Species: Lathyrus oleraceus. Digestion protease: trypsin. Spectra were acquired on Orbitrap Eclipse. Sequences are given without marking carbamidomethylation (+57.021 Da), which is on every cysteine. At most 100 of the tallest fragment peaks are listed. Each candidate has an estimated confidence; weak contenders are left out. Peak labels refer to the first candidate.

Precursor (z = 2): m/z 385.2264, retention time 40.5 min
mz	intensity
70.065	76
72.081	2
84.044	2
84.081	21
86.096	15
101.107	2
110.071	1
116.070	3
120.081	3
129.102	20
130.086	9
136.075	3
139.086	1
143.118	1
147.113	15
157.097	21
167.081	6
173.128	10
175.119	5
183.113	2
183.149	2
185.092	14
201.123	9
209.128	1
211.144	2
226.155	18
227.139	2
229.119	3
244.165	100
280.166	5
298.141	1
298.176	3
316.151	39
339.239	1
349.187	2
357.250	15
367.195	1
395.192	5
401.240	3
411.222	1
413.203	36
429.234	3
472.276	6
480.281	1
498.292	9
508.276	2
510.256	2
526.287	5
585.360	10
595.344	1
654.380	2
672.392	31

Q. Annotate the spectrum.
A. 244.17 y2, 70.07 imm P, 316.15 internal-SLD, 413.20 b4, 672.39 y6, 84.08 imm K-NH3, 157.10 a2, 129.10 y1-H2O, 226.16 y2-H2O, 147.11 y1, 357.25 y3, 86.10 imm L/I, 185.09 b2, 173.13 internal-SL-CO, 585.36 y5, 201.12 internal-SL, 130.09 y1-NH3, 498.29 a5, 472.28 y4, 167.08 b2-H2O, 280.17 b3-H2O, 526.29 b5, 395.19 b4-H2O, 229.12 internal-LD, 298.18 b3, 429.23 internal-SLDL, 227.14 y2-NH3, 508.28 b5-H2O, 183.15 internal-LP-CO, 211.14 internal-LP, 654.38 y6-H2O, 183.11 internal-SL-H2O, 101.11 imm K, 339.24 y3-H2O, 298.14 internal-SLD-H2O

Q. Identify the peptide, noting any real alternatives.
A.
* PSLDLPK | fairly high

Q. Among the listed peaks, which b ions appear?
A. b2, b3, b4 and b5.

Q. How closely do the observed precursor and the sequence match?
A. That is an error of +0.1 ppm, since the calculated m/z is 385.2264.